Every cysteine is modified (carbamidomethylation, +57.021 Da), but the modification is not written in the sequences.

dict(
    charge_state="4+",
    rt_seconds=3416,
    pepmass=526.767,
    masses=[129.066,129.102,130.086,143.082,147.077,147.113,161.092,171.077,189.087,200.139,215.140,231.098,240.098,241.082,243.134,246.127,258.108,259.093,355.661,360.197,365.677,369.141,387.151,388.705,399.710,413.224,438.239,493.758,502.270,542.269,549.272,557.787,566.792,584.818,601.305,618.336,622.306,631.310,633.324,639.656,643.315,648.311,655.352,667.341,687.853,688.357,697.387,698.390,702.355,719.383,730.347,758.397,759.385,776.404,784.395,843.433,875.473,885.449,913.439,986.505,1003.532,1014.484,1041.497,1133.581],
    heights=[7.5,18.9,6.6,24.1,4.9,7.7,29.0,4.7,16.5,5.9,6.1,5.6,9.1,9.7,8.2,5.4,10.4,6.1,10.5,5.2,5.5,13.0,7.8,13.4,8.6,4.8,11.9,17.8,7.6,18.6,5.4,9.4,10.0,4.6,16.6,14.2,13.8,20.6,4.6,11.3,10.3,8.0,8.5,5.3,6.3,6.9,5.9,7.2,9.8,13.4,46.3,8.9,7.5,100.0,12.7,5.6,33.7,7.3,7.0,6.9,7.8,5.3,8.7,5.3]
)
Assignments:
147.11: y1 +K
618.34: y4 +WRE
719.38: y5 +T
360.20: y5^2
776.40: y6 +G
388.71: y6^2
875.47: y7 +V
438.24: y7^2
1003.53: y8 +Q
502.27: y8^2
566.79: y9^2 +E
631.31: y10^2 +E
687.85: y11^2 +L
189.09: b2 +ST
601.31: b6
730.35: b7 +E
365.68: b7^2
843.43: b8 +L
129.10: y1-H2O
130.09: y1-NH3
702.36: y5-NH3
758.40: y6-H2O
759.39: y6-NH3
986.51: y8-NH3
493.76: y8-NH3^2
557.79: y9-H2O^2
622.31: y10-H2O^2
171.08: b2-H2O
161.09: a2
215.14: EL-CO internal
231.10: EE-CO internal
240.10: EQ-H2O internal
241.08: EE-H2O internal
243.13: EL internal
258.11: EQ internal
259.09: EE internal
369.14: EEQ-H2O internal
387.15: EEQ internal
413.22: ARAN internal
688.36: y11^2+i
First choice: STARANELEEQVGTWREK - very high, 99%
PTMs: none; Theoretical neutral mass: 2103.0345 Da; Cleavages seen: 11 of 17; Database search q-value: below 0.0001; Source protein: Bromodomain-containing protein DDB_G0270170-like isoform X1 (LOC113495553, A0A7E5VPM1); Residues: 49-66; Taxon: Trichoplusia ni; Residues the ladder does not order: S1-T2, A3-N6, W15-E17

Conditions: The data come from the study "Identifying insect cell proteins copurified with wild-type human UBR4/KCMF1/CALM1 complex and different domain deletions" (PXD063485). The biological material was derived from Trichoplusia ni. Peptides were produced with trypsin as the protease. Which instrument and fragmentation? Orbitrap Exploris 480 and HCD.